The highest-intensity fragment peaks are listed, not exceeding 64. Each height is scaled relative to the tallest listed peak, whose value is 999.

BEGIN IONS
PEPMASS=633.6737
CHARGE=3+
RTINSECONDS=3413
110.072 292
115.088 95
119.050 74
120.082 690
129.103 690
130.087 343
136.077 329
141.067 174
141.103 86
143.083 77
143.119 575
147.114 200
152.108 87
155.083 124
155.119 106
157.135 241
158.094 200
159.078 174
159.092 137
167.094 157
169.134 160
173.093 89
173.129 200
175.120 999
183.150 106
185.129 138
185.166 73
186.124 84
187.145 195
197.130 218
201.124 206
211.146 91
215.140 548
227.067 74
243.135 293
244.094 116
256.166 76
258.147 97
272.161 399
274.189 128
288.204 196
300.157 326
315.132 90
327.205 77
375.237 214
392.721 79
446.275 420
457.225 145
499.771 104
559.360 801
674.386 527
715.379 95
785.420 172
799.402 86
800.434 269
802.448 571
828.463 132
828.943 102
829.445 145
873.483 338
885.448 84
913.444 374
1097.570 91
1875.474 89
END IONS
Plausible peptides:
1) (cam)-LEVERDNLAQDLATVR - outside chance, 30%
2) LE(cam)VERDNLAQDLATVR - outside chance, 15%
3) LEVERD(cam)NLAQDLATVR - outside chance, 15%
4) LEVE(cam)RDNLAQDLATVR - outside chance, 10%
The peaks do not settle the modification site.
Neutral mass: 1897.999 Da
Assigned peaks, assuming the first: 143.119 a1, 155.083 internal-AT-H2O, 157.135 internal-LA-CO, 158.094 y1-NH3, 173.093 internal-AT, 173.129 internal-TV-CO, 175.120 y1, 185.129 internal-LA, 201.124 internal-TV, 244.094 internal-QD, 272.161 a2, 274.189 y2, 300.157 b2, 315.132 internal-AQD, 375.237 y3, 392.721 y7-H2O^2+, 446.275 y4, 457.225 b7^2+, 559.360 y5, 674.386 y6, 785.420 y7-NH3, 799.402 b6, 800.434 y14^2+, 802.448 y7, 873.483 y8, 885.448 a7, 913.444 b7, 1097.570 b9

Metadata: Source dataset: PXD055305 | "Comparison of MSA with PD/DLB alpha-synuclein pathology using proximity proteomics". The sample was taken from Homo sapiens. Protease for the digest: trypsin. These are HCD spectra acquired on Orbitrap Fusion.